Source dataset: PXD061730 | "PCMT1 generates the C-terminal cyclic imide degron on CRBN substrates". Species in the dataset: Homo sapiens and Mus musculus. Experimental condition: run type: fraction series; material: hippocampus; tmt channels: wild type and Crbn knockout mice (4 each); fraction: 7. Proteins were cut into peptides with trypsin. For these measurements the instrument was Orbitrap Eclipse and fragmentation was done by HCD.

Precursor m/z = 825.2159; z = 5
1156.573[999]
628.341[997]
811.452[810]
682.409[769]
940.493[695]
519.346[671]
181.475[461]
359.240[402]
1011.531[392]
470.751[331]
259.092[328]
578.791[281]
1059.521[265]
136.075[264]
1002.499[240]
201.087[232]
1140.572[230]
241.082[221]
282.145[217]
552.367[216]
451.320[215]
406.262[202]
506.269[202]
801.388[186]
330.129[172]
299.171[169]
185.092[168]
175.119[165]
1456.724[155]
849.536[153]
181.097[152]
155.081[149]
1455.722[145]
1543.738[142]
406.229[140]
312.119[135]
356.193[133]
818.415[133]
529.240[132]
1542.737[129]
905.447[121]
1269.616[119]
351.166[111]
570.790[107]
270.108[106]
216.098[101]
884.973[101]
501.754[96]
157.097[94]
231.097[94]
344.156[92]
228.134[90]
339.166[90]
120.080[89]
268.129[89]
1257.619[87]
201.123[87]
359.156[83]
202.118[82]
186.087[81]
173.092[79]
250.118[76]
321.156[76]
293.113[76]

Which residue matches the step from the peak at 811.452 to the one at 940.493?
Measured gap 129.041 versus residue mass 129.043: a match to glutamate (E).

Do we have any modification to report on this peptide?
Yes. What should be reported: a TMTpro tag on the N-terminus and oxidation to kynurenine on W30.

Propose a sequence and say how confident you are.
- [+304.2071]-TLYEEAEEASDISQQVANLAISPTTPGPSW[+3.9949]PGDALR - high

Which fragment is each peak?
136.075: immonium Y; 155.081: internal PG; 157.097: internal SP-CO; 173.092: internal EA-CO; 175.119: y1; 185.092: internal SP; 186.087: internal AN; 201.087: internal EA; 201.123: internal IS; 216.098: internal SQ; 228.134: internal QV; 231.097: internal EE-CO; 241.082: internal EE-H2O; 259.092: internal EE; 270.108: internal PGD; 293.113: internal YE; 299.171: internal QVA; 312.119: internal EEA-H2O; 330.129: internal EEA; 339.166: internal PGPS; 344.156: internal SQQ; 356.193: internal QQV; 359.240: y3; 406.262: b1; 501.754: y9++; 519.346: b2; 529.240: internal PGPSW[+3.9949]; 578.791: y11++; 628.341: y6; 682.409: b3; 801.388: y7-NH3; 811.452: b4; 818.415: y7; 905.447: y8; 940.493: b5; 1002.499: y9; 1011.531: b6; 1059.521: y10; 1140.572: b7; 1156.573: y11; 1257.619: y12; 1269.616: b8; 1455.722: y14; 1456.724: y14 isotope

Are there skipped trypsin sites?
None present.